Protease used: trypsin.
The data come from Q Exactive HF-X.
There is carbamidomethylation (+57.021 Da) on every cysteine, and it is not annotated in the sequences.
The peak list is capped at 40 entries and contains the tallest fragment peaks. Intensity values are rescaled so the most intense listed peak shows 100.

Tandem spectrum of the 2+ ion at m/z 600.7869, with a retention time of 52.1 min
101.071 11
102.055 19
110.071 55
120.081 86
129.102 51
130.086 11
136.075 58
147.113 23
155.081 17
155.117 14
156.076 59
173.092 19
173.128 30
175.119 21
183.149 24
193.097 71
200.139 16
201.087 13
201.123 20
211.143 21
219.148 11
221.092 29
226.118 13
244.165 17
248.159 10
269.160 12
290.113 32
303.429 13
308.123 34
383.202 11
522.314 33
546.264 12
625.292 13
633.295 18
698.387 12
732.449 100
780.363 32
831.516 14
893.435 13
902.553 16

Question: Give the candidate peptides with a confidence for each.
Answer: GYSLFSYNIH, probability 99%

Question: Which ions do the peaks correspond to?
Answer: 120.081: immonium F, 193.097: a2, 156.076: y1, 136.075: immonium Y, 110.071: immonium H, 308.123: b3, 290.113: b3-H2O, 780.363: y6, 173.128: internal-SL-CO, 221.092: b2, 201.123: internal-SL, 633.295: y5, 546.264: y4, 269.160: y2, 383.202: y3

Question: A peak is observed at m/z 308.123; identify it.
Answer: Ion b3 is the peak at m/z 308.123: the first 3 residues (GYS), charge 1+.